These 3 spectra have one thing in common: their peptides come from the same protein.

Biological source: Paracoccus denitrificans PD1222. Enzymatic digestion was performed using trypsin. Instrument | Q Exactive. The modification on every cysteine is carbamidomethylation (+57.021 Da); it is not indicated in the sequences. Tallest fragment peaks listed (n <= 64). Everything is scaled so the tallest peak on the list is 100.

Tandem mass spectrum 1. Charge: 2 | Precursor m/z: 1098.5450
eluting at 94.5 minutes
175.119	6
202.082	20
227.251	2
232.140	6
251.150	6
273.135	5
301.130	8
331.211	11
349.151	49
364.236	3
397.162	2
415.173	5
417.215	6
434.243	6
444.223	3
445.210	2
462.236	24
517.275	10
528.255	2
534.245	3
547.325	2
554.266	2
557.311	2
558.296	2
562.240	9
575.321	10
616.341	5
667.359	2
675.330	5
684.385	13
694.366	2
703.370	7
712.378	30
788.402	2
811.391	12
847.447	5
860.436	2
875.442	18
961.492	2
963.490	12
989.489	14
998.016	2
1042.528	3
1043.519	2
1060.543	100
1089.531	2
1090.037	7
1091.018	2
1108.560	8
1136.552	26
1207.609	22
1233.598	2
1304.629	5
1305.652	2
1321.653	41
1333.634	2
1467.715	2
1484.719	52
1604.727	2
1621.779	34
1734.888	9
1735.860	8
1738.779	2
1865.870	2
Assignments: 175.12 = y1 +R, 232.14 = y2 +G, 331.21 = y3 +V, 517.28 = y5 +GE, 616.34 = y6 +V, 703.37 = y7 +S, 963.49 = y9 +PY, 1060.54 = y10 +P, 1207.61 = y11 +F, 1321.65 = y12 +N, 1484.72 = y13 +Y, 1621.78 = y14 +H, 811.39 = y14^2, 998.02 = y17^2 +FLL, 202.08 = b2 +SN, 349.15 = b3 +F, 462.24 = b4 +L, 575.32 = b5 +L, 712.38 = b6 +H, 875.44 = b7 +Y, 989.49 = b8 +N, 1136.55 = b9 +F, 1233.60 = b10 +P, 1865.87 = b16, 1042.53 = y10-H2O, 1043.52 = y10-NH3, 1304.63 = y12-NH3, 444.22 = b4-H2O, 445.21 = b4-NH3, 557.31 = b5-H2O, 558.30 = b5-NH3, 694.37 = b6-H2O, 434.24 = a4, 547.33 = a5, 684.39 = a6, 847.45 = a7, 961.49 = a8, 1108.56 = a9, 1090.04 = parent-NH3^2, 251.15 = int LH, 273.14 = int HY-CO, 301.13 = int HY, 364.24 = int LLH, 415.17 = int HYN, 528.26 = int LHYN, 562.24 = int HYNF
Interpretation: SNFLLHYNFPPYSVGEVGR (confidence 0.99)

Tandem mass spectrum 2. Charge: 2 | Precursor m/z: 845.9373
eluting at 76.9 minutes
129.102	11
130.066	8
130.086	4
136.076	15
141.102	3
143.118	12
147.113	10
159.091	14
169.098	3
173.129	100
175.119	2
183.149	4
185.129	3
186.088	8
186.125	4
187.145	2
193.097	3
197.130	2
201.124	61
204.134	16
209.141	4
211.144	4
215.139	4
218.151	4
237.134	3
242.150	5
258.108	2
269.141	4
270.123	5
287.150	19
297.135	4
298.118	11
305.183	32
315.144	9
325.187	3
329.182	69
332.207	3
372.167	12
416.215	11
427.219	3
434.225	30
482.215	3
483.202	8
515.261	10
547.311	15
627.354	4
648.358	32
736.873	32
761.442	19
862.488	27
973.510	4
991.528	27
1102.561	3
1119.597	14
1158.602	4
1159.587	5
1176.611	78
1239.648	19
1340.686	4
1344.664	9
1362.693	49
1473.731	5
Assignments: 147.11 = y1 +K, 204.13 = y2 +G, 305.18 = y3 +T, 434.23 = y4 +E, 547.31 = y5 +L, 648.36 = y6 +T, 761.44 = y7 +L, 862.49 = y8 +T, 991.53 = y9 +E, 1119.60 = y10 +Q, 1176.61 = y11 +G, 1362.69 = y12 +W, 201.12 = b2 +SI, 329.18 = b3 +Q, 515.26 = b4 +W, 129.10 = y1-H2O, 130.09 = y1-NH3, 186.13 = y2-H2O, 416.22 = y4-H2O, 1102.56 = y10-NH3, 1158.60 = y11-H2O, 1159.59 = y11-NH3, 1473.73 = y13-NH3, 736.87 = y13-H2O^2, 1239.65 = b11-H2O, 173.13 = a2, 186.09 = int GQ, 187.15 = int TL-CO, 197.13 = int TL-H2O, 215.14 = int TL, 242.15 = int IQ, 258.11 = int QE, 287.15 = int QW-CO, 315.14 = int QW, 372.17 = int QWG, 159.09 = W immonium
Interpretation: SIQWGQETLTLETGK (confidence 0.99)

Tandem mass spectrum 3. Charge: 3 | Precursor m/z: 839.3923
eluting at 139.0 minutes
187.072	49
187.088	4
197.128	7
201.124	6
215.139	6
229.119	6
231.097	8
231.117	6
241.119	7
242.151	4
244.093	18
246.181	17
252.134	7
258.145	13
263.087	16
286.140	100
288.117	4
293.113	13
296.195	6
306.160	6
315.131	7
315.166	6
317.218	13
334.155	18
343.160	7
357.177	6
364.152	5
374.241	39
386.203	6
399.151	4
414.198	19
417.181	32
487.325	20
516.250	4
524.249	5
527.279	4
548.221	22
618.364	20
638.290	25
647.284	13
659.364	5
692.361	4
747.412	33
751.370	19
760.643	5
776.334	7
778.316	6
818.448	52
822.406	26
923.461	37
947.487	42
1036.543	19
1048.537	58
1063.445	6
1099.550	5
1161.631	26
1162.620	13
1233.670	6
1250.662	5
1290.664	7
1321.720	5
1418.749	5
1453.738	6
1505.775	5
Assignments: 246.18 = y2 +VK, 317.22 = y3 +A, 374.24 = y4 +G, 487.33 = y5 +L, 618.36 = y6 +M, 747.41 = y7 +E, 818.45 = y8 +A, 947.49 = y9 +E, 1048.54 = y10 +T, 1161.63 = y11 +L, 1290.66 = y12 +E, 1453.74 = y13 +Y, 187.07 = b2 +DA, 286.14 = b3 +V, 417.18 = b4 +M, 548.22 = b5 +M, 776.33 = b7 +VE, 1063.45 = b10 +SEA, 258.15 = a3, 197.13 = int LT-H2O, 201.12 = int VE-CO, 215.14 = int LT, 229.12 = int VE, 231.10 = int TE, 231.12 = int VM, 242.15 = int LGA, 263.09 = int MM, 288.12 = int SEA, 293.11 = int YE, 364.15 = int EAY
Interpretation: DAVMMVESEAYELTEAEMLGAVK (confidence 0.99)

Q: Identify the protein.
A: Polyribonucleotide nucleotidyltransferase (pnp, A1B5P9).

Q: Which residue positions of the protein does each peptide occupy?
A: SIQWGQETLTLETGK (8-22), DAVMMVESEAYELTEAEMLGAVK (190-212), SNFLLHYNFPPYSVGEVGR (377-395).

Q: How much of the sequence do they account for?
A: 57 out of 715 residues (8%).